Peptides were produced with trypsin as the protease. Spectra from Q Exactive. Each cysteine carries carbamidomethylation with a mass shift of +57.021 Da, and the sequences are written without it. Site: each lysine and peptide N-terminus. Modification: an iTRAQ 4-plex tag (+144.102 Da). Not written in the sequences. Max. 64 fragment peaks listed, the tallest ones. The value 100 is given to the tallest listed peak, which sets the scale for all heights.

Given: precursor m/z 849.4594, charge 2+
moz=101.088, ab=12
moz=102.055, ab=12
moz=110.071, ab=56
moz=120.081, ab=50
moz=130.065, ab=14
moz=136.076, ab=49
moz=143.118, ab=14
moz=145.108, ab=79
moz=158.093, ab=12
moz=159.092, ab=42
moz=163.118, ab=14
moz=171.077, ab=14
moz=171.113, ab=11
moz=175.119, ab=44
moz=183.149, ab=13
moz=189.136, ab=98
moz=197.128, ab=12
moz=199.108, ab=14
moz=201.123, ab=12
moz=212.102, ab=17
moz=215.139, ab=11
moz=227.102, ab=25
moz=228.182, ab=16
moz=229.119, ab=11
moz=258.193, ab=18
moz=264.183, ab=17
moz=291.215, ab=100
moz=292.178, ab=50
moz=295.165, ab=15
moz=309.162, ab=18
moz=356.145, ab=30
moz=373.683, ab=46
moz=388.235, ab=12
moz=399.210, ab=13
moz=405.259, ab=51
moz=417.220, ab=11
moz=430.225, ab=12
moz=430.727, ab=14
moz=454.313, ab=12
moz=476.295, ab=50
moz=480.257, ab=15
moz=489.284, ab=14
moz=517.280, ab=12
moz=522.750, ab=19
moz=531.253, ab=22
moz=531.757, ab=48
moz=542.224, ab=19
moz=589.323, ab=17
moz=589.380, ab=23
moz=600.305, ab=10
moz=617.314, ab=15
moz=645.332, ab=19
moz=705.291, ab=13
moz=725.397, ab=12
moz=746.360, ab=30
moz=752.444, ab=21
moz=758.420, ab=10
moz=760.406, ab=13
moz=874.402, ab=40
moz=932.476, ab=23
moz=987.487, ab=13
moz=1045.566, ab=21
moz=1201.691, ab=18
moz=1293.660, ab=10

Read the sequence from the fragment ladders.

Precursor m/z 849.4594 at 2+ works out to 1696.904 Da neutral mass.

y ions in order from the C-terminus, measured from water plus a proton (19.018):
y1 291.215: +272.197 = K(+144.10)
y3 476.295: +185.080 = a gap (could be A + N, or G + Q, in either order)
y4 589.380: +113.085 = L/I
y5 752.444: +163.064 = Y
Last y ion to whole peptide (MH+): 945.47 = residues not identified by this step

Starting from a proton (1.007), the b series reads from the N-terminus:
b1 292.178: +291.171 = F with the terminal +144.10
b2 405.259: +113.081 = L/I
b 760.406: +355.147 = residues not identified by this step
b 1293.660: +533.254 = residues not identified by this step
Subtract the last b ion from the whole peptide (MH+, less water): 386.24 = a gap (could be K(+144.10) + N, in either order)

The complement of y 752.444 lies 186.07 from b 760.406: W
The complement of y 476.295 lies 71.04 from b 1293.660: A
The complement of y 291.215 lies 114.04 from b 1293.660: N

Sequence with mass gaps: FL(355.147 Da)WYLANK. Read L as L or I.

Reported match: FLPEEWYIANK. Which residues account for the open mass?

355.147: PEE, 355.138 by calculation
Its calculated mass is 1696.907 Da, and the precursor gives 1696.904.

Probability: 99%
Marked peaks: 102.055: immonium E, 120.081: immonium F, 136.076: immonium Y, 145.108: whole tag, 159.092: immonium W, 264.183: a1, 291.215: y1, 292.178: b1, 356.145: internal PEE, 388.235: y2-NH3, 405.259: b2, 476.295: y3, 542.224: internal PEEW, 589.380: y4, 705.291: internal PEEWY, 752.444: y5, 760.406: b5, 1293.660: b9